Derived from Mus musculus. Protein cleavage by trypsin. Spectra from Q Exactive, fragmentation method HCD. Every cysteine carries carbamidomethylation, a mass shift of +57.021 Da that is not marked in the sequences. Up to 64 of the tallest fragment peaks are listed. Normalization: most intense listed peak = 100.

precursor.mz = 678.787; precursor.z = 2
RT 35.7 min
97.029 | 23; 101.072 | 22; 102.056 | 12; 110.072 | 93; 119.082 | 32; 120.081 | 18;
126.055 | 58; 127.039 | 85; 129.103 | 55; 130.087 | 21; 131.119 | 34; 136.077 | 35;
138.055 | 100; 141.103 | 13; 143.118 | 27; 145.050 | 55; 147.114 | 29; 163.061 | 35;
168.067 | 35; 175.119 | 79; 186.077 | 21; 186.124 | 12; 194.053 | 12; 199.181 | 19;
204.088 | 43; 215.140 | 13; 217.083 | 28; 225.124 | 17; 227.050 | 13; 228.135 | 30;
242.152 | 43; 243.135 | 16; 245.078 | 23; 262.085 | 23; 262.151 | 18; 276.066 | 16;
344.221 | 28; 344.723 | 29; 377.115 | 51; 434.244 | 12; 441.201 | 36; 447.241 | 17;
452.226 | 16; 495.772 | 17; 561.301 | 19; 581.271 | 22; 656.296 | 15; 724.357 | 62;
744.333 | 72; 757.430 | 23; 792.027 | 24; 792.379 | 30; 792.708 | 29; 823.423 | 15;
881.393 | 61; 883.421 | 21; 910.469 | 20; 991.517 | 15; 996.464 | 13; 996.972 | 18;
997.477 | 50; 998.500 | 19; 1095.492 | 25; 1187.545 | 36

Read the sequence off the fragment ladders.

Precursor neutral mass is 1355.559 Da (m/z 678.787, charge state 2+).

y ladder from the C-terminus, baseline water + proton = 19.018:
y1 175.119: +156.101 = R
y3 452.226: +277.107 = maybe N + Y; order not shown
y4 581.271: +129.045 = E
y5 744.333: +163.062 = Y
y6 881.393: +137.060 = H
y8 1095.492: +214.099 = maybe D + V; order not shown
Going from the last y ion to the whole peptide (MH+): 261.07 = maybe C(+57.02) + T, or M(+15.99) + N; order not shown

b ions read from the N-terminal end; the starting point is a proton (1.007):
b2 262.085: +261.078 = maybe C(+57.02) + T, or M(+15.99) + N; order not shown
b3 377.115: +115.030 = D

The complement of y 881.393 lies 99.07 from b 377.115: V

Partial sequence: [261.078]DVHYE[277.107]R.

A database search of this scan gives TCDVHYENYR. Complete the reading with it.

261.078 = TC[+57.0215] (calculated 261.078)
277.107 = NY (calculated 277.106)
Peptide mass: 1355.556 Da (calculated).

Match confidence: almost certain
Ions assigned:
ion	m/z
immonium E	102.056
immonium H	110.072
immonium Y	136.077
y1	175.119
b2	262.085
b3	377.115
y6^2	441.201
y3	452.226
y4	581.271
y5	744.333
y6	881.393
y8	1095.492